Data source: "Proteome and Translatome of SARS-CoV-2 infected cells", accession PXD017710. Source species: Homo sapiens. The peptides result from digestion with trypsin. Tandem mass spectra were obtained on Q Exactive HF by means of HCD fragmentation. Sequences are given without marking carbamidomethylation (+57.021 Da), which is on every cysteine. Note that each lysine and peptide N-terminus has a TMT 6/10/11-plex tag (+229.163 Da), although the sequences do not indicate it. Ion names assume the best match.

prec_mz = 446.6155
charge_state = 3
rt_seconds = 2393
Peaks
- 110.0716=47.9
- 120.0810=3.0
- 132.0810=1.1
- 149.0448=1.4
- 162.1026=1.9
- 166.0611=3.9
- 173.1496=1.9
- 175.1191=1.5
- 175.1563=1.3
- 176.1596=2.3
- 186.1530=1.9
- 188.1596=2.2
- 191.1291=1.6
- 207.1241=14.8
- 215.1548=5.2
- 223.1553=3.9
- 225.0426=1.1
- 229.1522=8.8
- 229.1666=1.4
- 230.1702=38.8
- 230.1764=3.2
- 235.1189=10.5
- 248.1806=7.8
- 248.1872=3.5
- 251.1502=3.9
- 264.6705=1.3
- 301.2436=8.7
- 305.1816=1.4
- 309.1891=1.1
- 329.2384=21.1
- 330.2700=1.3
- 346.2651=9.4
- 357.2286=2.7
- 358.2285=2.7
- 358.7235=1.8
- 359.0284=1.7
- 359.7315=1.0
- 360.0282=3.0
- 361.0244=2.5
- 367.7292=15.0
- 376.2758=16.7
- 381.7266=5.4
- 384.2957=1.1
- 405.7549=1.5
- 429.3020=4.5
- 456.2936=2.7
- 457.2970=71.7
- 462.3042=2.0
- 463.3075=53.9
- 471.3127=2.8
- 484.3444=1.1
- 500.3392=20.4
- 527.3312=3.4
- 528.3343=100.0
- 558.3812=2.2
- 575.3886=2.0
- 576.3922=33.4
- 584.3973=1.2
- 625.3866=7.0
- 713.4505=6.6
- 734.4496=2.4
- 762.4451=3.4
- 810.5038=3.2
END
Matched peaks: 376.2758 [y1 +K], 463.3075 [y2 +S], 576.3922 [y3 +L], 713.4505 [y4 +H], 357.2286 [y4++], 810.5038 [y5 +P], 405.7549 [y5++], 329.2384 [b1 +V], 457.2970 [b2 +Q], 528.3343 [b3 +A], 625.3866 [b4 +P], 762.4451 [b5 +H], 381.7266 [b5++], 223.1553 [y2-H2O++], 558.3812 [y3-H2O], 301.2436 [a1], 429.3020 [a2], 500.3392 [a3], 734.4496 [a5], 207.1241 [int. PH-CO], 235.1189 [int. PH], 251.1502 [int. HL], 110.0716 [immonium H], 230.1702 [intact tag]
What it could be:
1. VQAPHLSK: high
Formula: C55[13C]8H106N14[15N]2O15
Precursor error: +1.0 ppm
From protein: Rho GTPase-activating protein 18 (ARHGAP18, Q8N392)
Location: 581-588
Taxon: Homo sapiens
Neutral mass: 1336.825 Da
Residues whose order the peaks leave open: none